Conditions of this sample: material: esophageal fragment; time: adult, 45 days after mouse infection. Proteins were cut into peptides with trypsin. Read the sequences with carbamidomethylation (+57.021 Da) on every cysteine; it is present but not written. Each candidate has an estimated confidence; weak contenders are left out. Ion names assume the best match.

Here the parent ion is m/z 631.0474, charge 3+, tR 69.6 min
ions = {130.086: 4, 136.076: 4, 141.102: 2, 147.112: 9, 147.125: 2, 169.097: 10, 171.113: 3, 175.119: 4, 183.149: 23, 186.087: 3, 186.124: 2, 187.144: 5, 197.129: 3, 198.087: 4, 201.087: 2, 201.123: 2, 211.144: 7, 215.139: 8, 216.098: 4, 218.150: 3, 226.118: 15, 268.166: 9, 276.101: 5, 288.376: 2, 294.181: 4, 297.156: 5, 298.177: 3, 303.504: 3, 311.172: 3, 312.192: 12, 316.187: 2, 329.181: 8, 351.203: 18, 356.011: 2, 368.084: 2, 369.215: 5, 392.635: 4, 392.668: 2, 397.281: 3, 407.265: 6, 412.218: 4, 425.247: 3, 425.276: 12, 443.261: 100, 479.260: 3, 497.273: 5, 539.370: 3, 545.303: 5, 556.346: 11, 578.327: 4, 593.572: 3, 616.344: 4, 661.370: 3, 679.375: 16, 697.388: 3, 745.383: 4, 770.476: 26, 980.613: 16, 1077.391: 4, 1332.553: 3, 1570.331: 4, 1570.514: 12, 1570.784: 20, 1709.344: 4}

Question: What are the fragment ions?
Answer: 130.086 y1-NH3; 141.102 int(PA-CO); 147.112 y1; 169.097 int(PA); 171.113 int(AV); 183.149 int(LP-CO); 187.144 int(TI-CO); 197.129 int(TI-H2O); 198.087 b2-H2O; 201.123 y2-NH3; 211.144 int(LP); 215.139 int(TI); 216.098 b2; 218.150 y2; 226.118 int(PQ); 268.166 int(PAV); 294.181 int(ITP-H2O); 297.156 int(PQA); 298.177 int(SLP); 311.172 b3-H2O; 312.192 int(ITP); 316.187 int(TIT); 329.181 b3; 369.215 int(SLPA); 425.247 y4-H2O; 425.276 int(ITPI); 443.261 y4; 479.260 b5-H2O; 497.273 b5; 556.346 y5; 578.327 b6-H2O; 679.375 b7-H2O; 697.388 b7; 770.476 y7; 980.613 y9

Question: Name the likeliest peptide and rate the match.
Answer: QSLPAVTITPITLIPQAK (0.99)

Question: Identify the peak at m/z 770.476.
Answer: For m/z 770.476, the assignment is y7: the last 7 residues (TLIPQAK), charge 1+.